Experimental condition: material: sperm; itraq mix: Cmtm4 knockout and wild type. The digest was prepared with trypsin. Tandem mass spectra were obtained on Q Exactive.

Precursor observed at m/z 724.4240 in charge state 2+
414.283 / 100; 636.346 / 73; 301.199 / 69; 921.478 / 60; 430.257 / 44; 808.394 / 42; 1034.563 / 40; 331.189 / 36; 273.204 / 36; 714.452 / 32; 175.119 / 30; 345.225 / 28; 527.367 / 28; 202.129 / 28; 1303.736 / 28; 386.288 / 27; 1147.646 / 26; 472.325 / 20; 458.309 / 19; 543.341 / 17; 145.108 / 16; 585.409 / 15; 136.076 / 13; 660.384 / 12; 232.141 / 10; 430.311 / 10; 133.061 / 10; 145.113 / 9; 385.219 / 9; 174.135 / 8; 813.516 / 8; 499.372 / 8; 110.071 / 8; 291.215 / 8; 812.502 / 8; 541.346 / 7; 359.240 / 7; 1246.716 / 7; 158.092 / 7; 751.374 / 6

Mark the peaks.
y1 +R = 175.12, y5 = 636.35, y6 +D = 751.37, y7 +G = 808.39, y8 +L = 921.48, y9 +I = 1034.56, y10 +L = 1147.65, y11 +V = 1246.72, b1 +(+144.10)-G = 202.13, b2 +V = 301.20, b3 +L = 414.28, b4 +I = 527.37, b7 +LGD = 812.50, y1-NH3 = 158.09, y3-NH3 = 385.22, a1 = 174.14, a2 = 273.20, a3 = 386.29, a4 = 499.37, immonium Y = 136.08, intact tag = 145.11

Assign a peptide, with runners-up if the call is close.
(+144.10)-GVLILGDAYNLR (almost certain, 99%)

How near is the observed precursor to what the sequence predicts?
Calculated m/z: 724.4231; error: +1.2 ppm.

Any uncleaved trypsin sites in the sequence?
Zero missed sites.

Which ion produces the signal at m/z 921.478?
m/z 921.478 is due to y8, that is, the last 8 residues (LGDAYNLR), charge 1+.

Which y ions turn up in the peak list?
y1, y5, y6, y7, y8, y9, y10 and y11.